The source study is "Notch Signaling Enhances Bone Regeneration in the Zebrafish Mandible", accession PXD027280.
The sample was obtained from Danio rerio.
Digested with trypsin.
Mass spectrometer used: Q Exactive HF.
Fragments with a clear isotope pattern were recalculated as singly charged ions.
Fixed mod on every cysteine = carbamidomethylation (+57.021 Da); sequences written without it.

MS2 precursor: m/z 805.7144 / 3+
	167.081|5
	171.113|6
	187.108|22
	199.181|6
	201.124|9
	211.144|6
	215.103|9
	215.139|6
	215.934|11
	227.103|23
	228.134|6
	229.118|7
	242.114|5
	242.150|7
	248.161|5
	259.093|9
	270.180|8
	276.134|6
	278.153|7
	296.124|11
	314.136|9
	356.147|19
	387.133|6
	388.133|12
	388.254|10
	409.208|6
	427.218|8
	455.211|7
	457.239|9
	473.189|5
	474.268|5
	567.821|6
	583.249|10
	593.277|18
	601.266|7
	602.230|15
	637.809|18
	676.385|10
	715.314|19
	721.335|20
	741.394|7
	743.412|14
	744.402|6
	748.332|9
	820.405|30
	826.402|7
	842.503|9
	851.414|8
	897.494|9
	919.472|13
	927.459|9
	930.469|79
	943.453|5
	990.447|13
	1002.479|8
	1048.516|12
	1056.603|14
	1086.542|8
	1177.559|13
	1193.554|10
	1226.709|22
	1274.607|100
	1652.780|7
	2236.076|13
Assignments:
y2 248.161
y5 593.277
y6 721.335
y7 820.405
y8 919.472
y9 1048.516
y10 1177.559
y11 1274.607
y11^2 637.809
b2 215.103
b4 473.189
b5 602.230
b6 715.314
a2 187.108
PES-18 internal 296.124
PES internal 314.136
PEE internal 356.147
EEE internal 388.133
LPES internal 427.218
PEEV internal 455.211
Call: DVEEELPESLPEEVVQSEETK
ID confidence: 99%
Modified residues: none
Precursor mass error: -0.4 ppm
Cleavages seen: 12 of 20
Protein match: AP-3 complex subunit delta-1 (ap3d1, A0A8M3AM99)
Taxon: Danio rerio
Residues whose order the peaks leave open: D1-V2, P7-L10, S17-E19, T20-K21